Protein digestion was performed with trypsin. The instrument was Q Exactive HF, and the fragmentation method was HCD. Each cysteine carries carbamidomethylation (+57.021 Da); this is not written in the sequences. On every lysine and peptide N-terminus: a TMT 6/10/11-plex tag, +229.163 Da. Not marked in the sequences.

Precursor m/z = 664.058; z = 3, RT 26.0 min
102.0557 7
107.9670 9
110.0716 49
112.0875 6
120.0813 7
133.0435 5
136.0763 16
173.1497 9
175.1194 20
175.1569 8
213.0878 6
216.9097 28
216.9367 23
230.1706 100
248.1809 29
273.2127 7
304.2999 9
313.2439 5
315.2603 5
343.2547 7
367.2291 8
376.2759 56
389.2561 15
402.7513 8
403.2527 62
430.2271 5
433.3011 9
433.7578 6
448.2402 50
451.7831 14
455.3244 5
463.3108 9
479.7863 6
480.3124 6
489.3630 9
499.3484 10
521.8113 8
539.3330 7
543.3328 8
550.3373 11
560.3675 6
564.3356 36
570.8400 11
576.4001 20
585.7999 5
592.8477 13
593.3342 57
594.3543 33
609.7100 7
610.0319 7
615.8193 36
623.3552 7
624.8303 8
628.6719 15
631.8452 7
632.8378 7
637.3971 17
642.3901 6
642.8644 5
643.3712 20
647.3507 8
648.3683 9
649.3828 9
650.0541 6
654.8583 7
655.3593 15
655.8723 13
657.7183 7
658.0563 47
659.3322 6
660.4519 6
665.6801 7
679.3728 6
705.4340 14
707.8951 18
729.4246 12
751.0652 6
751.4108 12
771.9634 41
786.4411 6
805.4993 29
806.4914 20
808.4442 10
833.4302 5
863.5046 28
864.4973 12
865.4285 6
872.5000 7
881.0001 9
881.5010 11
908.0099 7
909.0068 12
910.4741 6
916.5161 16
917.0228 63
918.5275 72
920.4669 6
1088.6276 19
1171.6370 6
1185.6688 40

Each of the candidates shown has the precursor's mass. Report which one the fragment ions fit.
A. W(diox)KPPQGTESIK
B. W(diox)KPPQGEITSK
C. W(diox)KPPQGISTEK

Choose A, W(diox)KPPQGTESIK.

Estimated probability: 90%
Identified fragments: 102.0557 imm. E, 230.1706 intact tag, 376.2759 y1, 403.2527 b2^2+, 448.2402 b1, 451.7831 b3^2+, 489.3630 y2, 564.3356 b5^2+, 576.4001 y3, 592.8477 b6^2+, 593.3342 y9^2+, 643.3712 b7^2+, 658.0563 prec-18^3+, 705.4340 y4, 707.8951 b8^2+, 751.4108 b9^2+, 771.9634 y10^2+, 805.4993 b2, 806.4914 y5, 863.5046 y6, 1088.6276 y8, 1185.6688 y9